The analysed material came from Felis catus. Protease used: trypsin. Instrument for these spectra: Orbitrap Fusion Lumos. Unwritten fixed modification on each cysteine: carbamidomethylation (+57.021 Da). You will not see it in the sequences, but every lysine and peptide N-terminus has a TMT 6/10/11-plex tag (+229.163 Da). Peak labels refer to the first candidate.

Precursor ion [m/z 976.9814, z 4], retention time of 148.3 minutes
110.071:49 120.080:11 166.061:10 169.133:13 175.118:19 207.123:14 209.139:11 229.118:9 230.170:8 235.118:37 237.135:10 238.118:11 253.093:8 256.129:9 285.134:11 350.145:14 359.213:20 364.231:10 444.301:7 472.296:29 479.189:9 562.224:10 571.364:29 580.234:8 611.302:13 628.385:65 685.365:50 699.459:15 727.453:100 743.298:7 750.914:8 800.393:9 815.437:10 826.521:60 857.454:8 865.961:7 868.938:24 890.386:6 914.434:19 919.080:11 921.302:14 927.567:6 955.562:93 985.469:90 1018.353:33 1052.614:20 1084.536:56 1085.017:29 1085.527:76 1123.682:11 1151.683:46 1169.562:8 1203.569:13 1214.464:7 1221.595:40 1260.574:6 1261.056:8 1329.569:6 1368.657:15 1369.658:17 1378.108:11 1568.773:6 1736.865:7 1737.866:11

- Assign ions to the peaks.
  imm. H = 110.071, imm. F = 120.080, y(1)+ = 175.118, internal PH-CO = 207.123, internal HV-CO = 209.139, internal VE = 229.118, cleaved tag = 230.170, internal PH = 235.118, internal HV = 237.135, internal PAS-H2O = 238.118, internal HD = 253.093, internal PAS = 256.129, internal FH = 285.134, internal PHD = 350.145, b(1)+ = 359.213, a(2)+ = 444.301, b(2)+ = 472.296, internal PHDE = 479.189, b(3)+ = 571.364, internal PHDET = 580.234, y(10)++ = 611.302, b(4)+ = 628.385, y(5)+ = 685.365, a(5)+ = 699.459, b(5)+ = 727.453, internal PHDETY = 743.298, b(12)++ = 750.914, y(6)+ = 800.393, b(13)++ = 815.437, b(6)+ = 826.521, b(14)++ = 865.961, y(15)++ = 868.938, y(7)+ = 914.434, a(7)+ = 927.567, b(7)+ = 955.562, y(8)+ = 985.469, b(8)+ = 1052.614, y(9)+ = 1084.536, b(17)++ = 1085.017, a(9)+ = 1123.682, b(9)+ = 1151.683, y(10)+ = 1221.595, y(11)+ = 1368.657, y(11)+ 13C = 1369.658, y(13)+ = 1568.773, y(15)+ = 1736.865, y(15)+ 13C = 1737.866

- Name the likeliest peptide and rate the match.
  * EIVGVVEPVPHDETYCDPASLFHVANDYSFIR (confidence 99%)

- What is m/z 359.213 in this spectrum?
  That's b(1)+ at m/z 359.213, in other words the first residue (E), charge 1+.